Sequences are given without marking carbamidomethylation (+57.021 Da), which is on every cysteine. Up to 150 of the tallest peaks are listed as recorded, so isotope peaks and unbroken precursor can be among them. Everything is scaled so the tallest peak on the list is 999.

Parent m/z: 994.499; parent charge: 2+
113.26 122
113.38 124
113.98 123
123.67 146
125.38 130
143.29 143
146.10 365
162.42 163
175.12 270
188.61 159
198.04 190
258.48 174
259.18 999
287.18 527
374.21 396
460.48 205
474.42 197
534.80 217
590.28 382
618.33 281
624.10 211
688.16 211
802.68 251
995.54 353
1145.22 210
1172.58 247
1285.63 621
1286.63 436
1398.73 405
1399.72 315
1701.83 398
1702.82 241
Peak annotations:
m/z 175.12: y1
m/z 618.33: y5
m/z 1285.63: y10
m/z 1398.73: y11
m/z 1701.83: y14
m/z 287.18: b2
m/z 374.21: b3
m/z 590.28: b5
m/z 259.18: a2
m/z 1286.63: y10 iso1
m/z 1399.72: y11 iso1
m/z 1702.82: y14 iso1
Candidates:
- (+26.02)-IFSSEINYQYVGSWLR (confidence 35%)
Neutral mass: 1986.983 Da

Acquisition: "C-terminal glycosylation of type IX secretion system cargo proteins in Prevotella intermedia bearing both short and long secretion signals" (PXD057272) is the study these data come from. The biological source of the sample is Prevotella intermedia ATCC 25611 = DSM 20706. Recorded for this sample: strain: ATCC 25611; medium: brain-heart infusion and tryptic soy broth with hemin, vitamin K and cysteine; time: 24 h growth. Digested with trypsin. MS instrument: Orbitrap Fusion Lumos.